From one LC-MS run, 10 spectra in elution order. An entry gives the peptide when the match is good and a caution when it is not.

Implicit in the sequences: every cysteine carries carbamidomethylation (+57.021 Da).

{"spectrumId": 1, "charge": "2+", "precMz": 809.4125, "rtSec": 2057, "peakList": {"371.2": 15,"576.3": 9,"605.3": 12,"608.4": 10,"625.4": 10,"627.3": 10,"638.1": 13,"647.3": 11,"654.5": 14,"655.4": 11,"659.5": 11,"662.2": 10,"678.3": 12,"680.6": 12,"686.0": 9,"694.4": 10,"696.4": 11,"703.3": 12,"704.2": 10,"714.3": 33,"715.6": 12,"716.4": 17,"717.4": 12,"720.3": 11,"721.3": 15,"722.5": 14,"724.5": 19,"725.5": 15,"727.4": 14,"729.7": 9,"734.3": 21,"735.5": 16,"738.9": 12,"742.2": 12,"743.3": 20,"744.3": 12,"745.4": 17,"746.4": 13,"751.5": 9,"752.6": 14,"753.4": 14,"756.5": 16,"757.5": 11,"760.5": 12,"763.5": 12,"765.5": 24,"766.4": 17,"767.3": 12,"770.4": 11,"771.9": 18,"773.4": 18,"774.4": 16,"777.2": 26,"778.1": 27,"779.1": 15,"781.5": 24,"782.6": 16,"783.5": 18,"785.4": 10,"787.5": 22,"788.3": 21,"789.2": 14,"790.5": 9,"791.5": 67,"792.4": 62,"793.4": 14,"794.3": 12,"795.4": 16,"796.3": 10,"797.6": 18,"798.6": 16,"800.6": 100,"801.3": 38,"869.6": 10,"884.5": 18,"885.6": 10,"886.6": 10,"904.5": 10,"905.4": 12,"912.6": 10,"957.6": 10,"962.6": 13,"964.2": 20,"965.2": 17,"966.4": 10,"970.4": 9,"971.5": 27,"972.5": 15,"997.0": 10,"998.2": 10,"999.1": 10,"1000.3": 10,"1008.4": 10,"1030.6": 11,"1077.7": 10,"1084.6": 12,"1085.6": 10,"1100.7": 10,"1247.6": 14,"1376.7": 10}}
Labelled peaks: {"371.2": "y3 or b3", "647.3": "b5", "714.3": "y6", "716.4": "b6-18", "734.3": "b6", "791.5": "b7", "800.6": "parent-18^2", "801.3": "parent-17^2", "884.5": "y8", "885.6": "y8 iso1", "904.5": "b8", "971.5": "y9", "972.5": "y9 iso1", "1084.6": "y10", "1085.6": "y10 iso1", "1247.6": "y11 or b11", "1376.7": "y12"}
Putative peptide: LQEYLSGINNDPVR - 0.99
Cleavages seen: 6 of 13; Cleavage: one end was not made by the enzyme

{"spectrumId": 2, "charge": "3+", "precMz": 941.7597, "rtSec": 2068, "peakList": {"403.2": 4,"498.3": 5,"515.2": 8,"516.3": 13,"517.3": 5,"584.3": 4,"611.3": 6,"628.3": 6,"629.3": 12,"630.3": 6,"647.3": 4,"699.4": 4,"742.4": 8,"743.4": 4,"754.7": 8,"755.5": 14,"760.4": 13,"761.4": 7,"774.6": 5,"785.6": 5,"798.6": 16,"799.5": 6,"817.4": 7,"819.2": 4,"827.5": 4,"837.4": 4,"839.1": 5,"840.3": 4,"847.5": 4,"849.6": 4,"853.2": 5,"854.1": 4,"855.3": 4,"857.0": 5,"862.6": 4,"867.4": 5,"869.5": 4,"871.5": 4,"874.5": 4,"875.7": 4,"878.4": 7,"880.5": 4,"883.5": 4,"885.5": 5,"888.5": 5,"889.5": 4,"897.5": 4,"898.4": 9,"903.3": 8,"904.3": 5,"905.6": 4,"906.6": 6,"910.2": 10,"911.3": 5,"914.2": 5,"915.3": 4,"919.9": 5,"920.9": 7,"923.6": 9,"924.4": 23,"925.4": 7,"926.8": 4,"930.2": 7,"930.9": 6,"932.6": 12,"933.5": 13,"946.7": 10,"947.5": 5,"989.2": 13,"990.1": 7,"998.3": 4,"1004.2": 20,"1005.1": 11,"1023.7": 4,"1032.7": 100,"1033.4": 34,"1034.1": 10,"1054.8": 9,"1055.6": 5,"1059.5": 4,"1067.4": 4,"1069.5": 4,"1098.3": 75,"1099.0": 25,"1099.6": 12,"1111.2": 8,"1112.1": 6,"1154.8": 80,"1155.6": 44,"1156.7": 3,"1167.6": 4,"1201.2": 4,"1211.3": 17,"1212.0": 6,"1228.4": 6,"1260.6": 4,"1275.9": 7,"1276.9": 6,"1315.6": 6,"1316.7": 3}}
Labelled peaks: {"403.2": "b4", "516.3": "b5", "517.3": "b5 iso1", "629.3": "b6", "630.3": "b6 iso1", "754.7": "y13^2", "760.4": "b7", "761.4": "b7 iso1", "798.6": "y14^2", "817.4": "b8", "932.6": "b9", "946.7": "y17^2", "1004.2": "y18^2", "1032.7": "y19^2", "1067.4": "y9", "1098.3": "y20^2", "1154.8": "y21^2", "1211.3": "y22^2", "1315.6": "b13", "1316.7": "b13 iso1"}
Putative peptide: SGEEIIMGDPAQSPESKDSTEMSLER - 0.99
Cleavages seen: 9 of 25; Cleavage: one end was not made by the enzyme

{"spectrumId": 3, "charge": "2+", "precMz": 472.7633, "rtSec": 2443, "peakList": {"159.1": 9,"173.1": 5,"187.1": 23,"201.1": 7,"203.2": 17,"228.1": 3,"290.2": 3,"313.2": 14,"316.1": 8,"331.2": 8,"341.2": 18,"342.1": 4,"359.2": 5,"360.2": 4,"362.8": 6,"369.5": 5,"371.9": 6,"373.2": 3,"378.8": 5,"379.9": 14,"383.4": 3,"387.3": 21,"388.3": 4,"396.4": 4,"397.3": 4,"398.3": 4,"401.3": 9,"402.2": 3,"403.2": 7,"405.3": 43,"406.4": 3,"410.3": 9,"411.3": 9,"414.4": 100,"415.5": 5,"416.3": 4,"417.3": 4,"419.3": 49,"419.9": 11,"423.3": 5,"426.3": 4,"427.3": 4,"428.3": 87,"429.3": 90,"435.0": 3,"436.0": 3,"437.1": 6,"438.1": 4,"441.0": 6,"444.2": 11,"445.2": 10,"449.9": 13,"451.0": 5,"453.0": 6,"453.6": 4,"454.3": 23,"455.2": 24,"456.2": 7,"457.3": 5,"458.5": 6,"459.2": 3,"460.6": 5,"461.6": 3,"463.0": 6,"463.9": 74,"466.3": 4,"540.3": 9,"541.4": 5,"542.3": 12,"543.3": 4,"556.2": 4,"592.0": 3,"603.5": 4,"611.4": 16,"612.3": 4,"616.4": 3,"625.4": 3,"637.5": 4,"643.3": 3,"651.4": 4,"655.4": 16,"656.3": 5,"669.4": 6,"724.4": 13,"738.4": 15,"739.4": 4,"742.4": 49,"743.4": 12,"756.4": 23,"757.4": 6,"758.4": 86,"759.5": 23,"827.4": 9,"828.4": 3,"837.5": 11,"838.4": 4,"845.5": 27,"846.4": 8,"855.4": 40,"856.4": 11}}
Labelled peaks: {"159.1": "a2", "187.1": "b2", "203.2": "y2", "290.2": "y3", "316.1": "b3-18", "379.9": "y7^2", "387.3": "b4-18", "388.3": "b4-18 iso1", "403.2": "y4", "405.3": "b4", "406.4": "b4 iso1", "428.3": "b8^2", "463.9": "parent-18^2", "540.3": "y5", "542.3": "b5", "543.3": "b5 iso1", "611.4": "y6", "612.3": "y6 iso1", "655.4": "b6", "656.3": "b6 iso1", "724.4": "b7-18", "742.4": "b7", "743.4": "b7 iso1", "758.4": "y7", "759.5": "y7 iso1", "837.5": "b8-18", "838.4": "b8-18 iso1", "845.5": "y8", "846.4": "y8 iso1", "855.4": "b8", "856.4": "b8 iso1"}
Putative peptide: VSFAHLSLA - 0.99
Cleavages seen: 8 of 8; Cleavage: one end was not made by the enzyme

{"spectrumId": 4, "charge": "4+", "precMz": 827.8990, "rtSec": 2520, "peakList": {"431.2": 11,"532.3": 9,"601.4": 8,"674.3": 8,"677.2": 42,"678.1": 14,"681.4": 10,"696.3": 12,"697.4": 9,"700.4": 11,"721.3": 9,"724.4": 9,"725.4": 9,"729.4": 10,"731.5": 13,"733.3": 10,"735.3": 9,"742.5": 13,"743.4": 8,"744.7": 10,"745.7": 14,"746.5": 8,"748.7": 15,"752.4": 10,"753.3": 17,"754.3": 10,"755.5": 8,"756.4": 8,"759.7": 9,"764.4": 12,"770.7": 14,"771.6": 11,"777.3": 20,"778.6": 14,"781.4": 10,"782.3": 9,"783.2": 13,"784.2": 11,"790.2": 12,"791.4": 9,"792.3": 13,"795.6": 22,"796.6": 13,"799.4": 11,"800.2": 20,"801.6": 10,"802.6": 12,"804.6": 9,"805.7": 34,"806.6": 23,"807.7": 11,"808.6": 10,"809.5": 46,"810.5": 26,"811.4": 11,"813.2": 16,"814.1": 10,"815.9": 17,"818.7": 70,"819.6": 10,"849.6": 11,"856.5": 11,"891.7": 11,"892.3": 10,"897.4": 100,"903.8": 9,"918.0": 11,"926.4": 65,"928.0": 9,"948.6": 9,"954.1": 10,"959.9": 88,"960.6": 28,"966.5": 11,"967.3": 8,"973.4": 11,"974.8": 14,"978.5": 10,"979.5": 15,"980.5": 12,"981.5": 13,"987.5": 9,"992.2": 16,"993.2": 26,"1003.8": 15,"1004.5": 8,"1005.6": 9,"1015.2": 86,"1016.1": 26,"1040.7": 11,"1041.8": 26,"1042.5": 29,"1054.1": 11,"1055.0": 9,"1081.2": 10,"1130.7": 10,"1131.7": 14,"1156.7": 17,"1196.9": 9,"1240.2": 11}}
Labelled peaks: {"431.2": "b4", "532.3": "b5", "677.2": "y18^3", "700.4": "y6", "805.7": "b15^2", "849.6": "y15^2", "897.4": "y24^3", "918.0": "y16^2", "926.4": "y25^3", "959.9": "y26^3", "966.5": "y17^2", "1015.2": "y18^2", "1240.2": "y22^2"}
Putative peptide: SPFVTSPISMTMPPHGSLQGYQTYGHFPSR isolated at M+1 - 0.98
Cleavages seen: 9 of 29

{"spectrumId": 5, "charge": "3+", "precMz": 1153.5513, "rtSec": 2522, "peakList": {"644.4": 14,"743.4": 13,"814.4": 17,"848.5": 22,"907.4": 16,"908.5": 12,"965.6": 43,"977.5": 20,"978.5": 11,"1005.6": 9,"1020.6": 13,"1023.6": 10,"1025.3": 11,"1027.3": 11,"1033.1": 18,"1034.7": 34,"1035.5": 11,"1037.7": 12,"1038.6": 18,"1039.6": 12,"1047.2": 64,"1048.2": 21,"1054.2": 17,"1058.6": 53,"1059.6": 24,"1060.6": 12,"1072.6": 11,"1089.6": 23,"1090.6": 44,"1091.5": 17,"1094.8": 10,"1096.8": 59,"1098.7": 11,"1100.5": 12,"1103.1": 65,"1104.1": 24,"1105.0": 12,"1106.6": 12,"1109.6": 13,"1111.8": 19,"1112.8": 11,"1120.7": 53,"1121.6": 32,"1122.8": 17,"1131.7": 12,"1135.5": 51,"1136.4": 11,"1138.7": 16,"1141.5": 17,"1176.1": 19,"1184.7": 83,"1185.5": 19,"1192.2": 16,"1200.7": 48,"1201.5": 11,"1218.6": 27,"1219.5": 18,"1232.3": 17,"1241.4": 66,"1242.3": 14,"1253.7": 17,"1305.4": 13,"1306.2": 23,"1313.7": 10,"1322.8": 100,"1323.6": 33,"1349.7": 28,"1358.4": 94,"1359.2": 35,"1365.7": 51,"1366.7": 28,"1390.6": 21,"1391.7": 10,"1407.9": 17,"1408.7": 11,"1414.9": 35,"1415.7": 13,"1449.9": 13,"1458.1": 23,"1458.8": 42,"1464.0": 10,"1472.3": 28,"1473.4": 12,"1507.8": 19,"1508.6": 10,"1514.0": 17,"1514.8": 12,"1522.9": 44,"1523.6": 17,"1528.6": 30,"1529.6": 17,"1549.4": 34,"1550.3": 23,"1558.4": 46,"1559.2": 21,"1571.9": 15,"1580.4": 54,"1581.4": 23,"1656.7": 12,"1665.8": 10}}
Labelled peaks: {"644.4": "y6", "743.4": "b7", "814.4": "b8", "848.5": "y8", "965.6": "b16^2", "977.5": "b9", "978.5": "b9 iso1", "1034.7": "y17^2", "1047.2": "b17^2", "1058.6": "y10", "1059.6": "y10 iso1", "1072.6": "b10-18", "1090.6": "b10", "1091.5": "b10 iso1", "1096.8": "y27^3", "1103.1": "y18^2", "1120.7": "b18^2", "1184.7": "y19^2", "1200.7": "b19^2", "1218.6": "y11", "1219.5": "y11 iso1", "1241.4": "y20^2", "1253.7": "b11", "1322.8": "y21^2", "1358.4": "y22^2", "1365.7": "y12", "1366.7": "y12 iso1", "1390.6": "b12", "1391.7": "b12 iso1", "1407.9": "b23^2", "1414.9": "y23^2", "1458.1": "y24^2", "1472.3": "b24^2", "1507.8": "b25^2", "1522.9": "y25^2", "1528.6": "y13", "1529.6": "y13 iso1", "1549.4": "b26-18^2", "1558.4": "b26^2", "1580.4": "y26^2", "1665.8": "y14"}
Putative peptide: GLKDESLAYIYHCQNHYFCPIGFEATPVK isolated at M+1 - 0.99
Cleavages seen: 21 of 28

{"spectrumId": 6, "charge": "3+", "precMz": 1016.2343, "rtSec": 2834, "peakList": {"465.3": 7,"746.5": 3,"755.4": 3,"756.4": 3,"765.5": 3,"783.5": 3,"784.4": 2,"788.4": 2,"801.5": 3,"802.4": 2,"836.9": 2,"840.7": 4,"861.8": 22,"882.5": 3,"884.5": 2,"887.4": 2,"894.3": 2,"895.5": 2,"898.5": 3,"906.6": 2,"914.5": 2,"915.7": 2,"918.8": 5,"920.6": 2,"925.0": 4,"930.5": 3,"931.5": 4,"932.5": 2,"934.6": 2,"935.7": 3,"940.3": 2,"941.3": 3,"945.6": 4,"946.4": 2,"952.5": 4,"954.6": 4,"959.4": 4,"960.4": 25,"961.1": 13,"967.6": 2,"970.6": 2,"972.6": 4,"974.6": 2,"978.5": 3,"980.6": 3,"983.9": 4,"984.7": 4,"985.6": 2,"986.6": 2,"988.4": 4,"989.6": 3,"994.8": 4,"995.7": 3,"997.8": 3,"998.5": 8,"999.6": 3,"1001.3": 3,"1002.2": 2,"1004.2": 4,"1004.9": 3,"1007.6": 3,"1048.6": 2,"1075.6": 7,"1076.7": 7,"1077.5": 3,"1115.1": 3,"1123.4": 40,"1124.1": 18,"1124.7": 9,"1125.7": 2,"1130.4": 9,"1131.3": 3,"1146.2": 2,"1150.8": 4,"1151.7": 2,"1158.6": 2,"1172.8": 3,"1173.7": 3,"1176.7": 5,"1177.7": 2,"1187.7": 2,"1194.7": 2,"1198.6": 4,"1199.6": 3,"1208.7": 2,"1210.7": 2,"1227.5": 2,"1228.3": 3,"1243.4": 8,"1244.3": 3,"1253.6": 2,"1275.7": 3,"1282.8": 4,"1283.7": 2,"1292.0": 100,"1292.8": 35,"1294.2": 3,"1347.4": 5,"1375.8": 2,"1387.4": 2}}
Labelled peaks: {"465.3": "b5", "788.4": "b8", "861.8": "y23^3", "960.4": "y26^3", "978.5": "y8", "1075.6": "y9", "1130.4": "y20^2", "1176.7": "y10", "1177.7": "y10 iso1", "1198.6": "b12", "1199.6": "b12 iso1", "1243.4": "y22^2", "1275.7": "y11", "1292.0": "y23^2"}
Putative peptide: PAPAQPPEPEALPTIYVVTPTYARLVQK - 0.90
Cleavages seen: 9 of 27; Cleavage: one end was not made by the enzyme

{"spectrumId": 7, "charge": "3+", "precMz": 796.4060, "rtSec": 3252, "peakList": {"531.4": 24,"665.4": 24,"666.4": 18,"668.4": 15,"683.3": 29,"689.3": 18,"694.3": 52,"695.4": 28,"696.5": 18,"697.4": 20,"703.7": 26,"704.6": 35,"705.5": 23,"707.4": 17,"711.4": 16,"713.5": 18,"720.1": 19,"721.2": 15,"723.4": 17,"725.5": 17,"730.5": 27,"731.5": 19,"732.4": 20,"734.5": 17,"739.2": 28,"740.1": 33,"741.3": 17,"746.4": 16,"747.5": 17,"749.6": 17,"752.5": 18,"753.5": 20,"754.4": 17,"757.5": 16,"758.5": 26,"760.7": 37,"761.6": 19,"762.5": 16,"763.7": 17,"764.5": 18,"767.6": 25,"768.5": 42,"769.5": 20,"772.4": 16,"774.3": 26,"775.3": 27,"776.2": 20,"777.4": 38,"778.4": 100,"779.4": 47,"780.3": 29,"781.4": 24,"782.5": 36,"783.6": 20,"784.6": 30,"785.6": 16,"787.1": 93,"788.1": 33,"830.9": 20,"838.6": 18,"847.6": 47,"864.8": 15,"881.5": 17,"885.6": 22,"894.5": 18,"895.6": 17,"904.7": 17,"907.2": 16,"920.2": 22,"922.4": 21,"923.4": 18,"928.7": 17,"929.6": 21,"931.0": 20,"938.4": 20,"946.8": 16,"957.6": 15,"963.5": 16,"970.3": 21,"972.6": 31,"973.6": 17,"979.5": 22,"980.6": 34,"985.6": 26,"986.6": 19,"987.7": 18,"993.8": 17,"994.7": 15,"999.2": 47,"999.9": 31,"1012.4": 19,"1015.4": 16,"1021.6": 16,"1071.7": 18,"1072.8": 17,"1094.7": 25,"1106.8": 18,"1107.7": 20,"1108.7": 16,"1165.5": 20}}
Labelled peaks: {"531.4": "y4", "668.4": "y11^2", "694.3": "y5", "695.4": "y5 iso1", "847.6": "b15^2", "979.5": "y7", "1021.6": "y17^2", "1165.5": "y9"}
Putative peptide: FVVFDKTQSAVADWVYNELR - 0.99
Cleavages seen: 6 of 19; Cleavage: one end was not made by the enzyme

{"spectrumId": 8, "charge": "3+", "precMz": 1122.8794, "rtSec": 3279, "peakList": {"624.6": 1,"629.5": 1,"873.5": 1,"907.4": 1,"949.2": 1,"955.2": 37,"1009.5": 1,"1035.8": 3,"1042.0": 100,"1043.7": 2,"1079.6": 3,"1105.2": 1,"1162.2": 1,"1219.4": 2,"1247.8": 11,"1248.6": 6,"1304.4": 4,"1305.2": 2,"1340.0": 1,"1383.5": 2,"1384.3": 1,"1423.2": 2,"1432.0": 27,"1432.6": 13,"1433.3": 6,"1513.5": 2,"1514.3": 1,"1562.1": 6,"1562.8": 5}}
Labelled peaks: {"955.2": "y25^3", "1042.0": "y27^3", "1079.6": "y28^3", "1247.8": "y21^2 or y11", "1304.4": "y22^2", "1432.0": "y25^2", "1562.1": "y27^2"}
Putative peptide: MLPYPSALGDQYWEEILLPKN(+0.98)GENVETMK - 0.65; alternatively MLPYPSALGDQ(+0.98)YWEEILLPKNGENVETMK - 0.10

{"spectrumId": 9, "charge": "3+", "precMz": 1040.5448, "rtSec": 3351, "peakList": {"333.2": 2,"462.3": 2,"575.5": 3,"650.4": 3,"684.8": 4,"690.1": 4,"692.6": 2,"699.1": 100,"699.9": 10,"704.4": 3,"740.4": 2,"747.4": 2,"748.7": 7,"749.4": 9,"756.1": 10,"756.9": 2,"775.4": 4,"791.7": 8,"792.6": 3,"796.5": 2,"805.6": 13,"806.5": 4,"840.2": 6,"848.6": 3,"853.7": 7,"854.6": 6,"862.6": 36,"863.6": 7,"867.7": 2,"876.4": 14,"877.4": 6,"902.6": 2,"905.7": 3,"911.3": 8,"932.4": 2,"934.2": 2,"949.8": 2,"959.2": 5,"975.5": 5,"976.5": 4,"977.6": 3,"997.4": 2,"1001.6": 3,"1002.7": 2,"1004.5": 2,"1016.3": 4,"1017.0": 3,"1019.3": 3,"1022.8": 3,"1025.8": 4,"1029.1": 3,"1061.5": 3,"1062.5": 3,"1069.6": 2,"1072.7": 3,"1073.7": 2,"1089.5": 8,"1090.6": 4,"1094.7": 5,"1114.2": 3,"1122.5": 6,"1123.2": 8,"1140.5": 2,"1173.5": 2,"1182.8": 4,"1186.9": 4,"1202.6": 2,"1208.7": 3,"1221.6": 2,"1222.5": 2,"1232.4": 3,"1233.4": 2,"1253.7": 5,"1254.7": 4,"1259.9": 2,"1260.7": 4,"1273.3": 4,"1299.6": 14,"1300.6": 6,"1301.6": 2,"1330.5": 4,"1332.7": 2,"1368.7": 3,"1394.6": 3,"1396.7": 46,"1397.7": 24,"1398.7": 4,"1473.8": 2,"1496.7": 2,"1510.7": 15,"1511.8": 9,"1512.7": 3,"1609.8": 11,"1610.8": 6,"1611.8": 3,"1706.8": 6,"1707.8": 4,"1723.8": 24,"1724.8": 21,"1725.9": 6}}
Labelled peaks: {"333.2": "y3", "462.3": "y4", "699.1": "y13^2", "704.4": "y6", "756.1": "y14^2", "775.4": "y7", "805.6": "b14^2", "862.6": "b15^2", "876.4": "y8", "877.4": "y8 iso1", "932.4": "b8", "975.5": "y9", "1069.6": "b9", "1089.5": "y10", "1090.6": "y10 iso1", "1094.7": "y20^2", "1140.5": "b10", "1202.6": "y11", "1208.7": "b22^2", "1253.7": "b11", "1254.7": "b11 iso1", "1273.3": "b23^2", "1299.6": "y12", "1300.6": "y12 iso1", "1368.7": "b12", "1396.7": "y13", "1397.7": "y13 iso1", "1496.7": "b13", "1510.7": "y14", "1609.8": "b14", "1610.8": "b14 iso1", "1723.8": "b15", "1724.8": "b15 iso1"}
Putative peptide: PFDQLFALHAIDQINPPLNVTAEIEGTR - 0.99
Cleavages seen: 18 of 27

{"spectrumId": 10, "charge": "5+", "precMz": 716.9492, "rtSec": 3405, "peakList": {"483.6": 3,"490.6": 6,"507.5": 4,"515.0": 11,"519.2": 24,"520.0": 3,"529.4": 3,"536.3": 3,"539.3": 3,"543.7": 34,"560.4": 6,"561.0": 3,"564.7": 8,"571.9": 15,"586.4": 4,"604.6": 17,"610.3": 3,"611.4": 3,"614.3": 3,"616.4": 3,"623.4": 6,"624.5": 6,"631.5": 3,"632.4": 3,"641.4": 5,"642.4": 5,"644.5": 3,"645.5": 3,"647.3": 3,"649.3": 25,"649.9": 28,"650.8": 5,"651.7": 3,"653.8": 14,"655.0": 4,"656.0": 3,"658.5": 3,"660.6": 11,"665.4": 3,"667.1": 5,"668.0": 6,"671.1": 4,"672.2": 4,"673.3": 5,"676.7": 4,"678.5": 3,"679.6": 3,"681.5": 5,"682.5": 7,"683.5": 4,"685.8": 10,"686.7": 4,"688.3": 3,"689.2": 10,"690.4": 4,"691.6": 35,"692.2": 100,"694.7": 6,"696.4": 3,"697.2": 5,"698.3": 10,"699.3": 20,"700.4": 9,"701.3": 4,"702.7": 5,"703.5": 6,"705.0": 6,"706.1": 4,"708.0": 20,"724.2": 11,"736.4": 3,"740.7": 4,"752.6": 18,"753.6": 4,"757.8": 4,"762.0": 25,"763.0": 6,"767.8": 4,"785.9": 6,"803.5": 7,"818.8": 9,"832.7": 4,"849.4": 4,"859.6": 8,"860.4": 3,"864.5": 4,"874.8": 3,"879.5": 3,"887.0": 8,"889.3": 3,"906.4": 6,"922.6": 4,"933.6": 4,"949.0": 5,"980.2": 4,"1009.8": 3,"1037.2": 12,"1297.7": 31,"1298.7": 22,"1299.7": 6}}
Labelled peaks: {"519.2": "b4", "520.0": "b4 iso1", "536.3": "y4", "543.7": "y8^2", "623.4": "y5", "649.3": "y10^2", "653.8": "b16^3", "691.6": "b17^3", "724.2": "b18^3", "736.4": "y6", "762.0": "b19^3", "922.6": "y7", "1037.2": "b17^2", "1297.7": "y10", "1298.7": "y10 iso1"}
Putative peptide: HSFFDHGYNHLVDQNFNPLPDYWLSLLYK isolated at M+1 - 0.90
Cleavages seen: 10 of 28

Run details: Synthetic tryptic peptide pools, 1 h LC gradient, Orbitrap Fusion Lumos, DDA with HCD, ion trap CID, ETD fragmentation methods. Recorded for this sample: run type: standard; material: synthetic tryptic peptide pool. Fragmented by CID. MS2 resolution: low (0.5 m/z tolerance). The sample consists of synthetic peptides.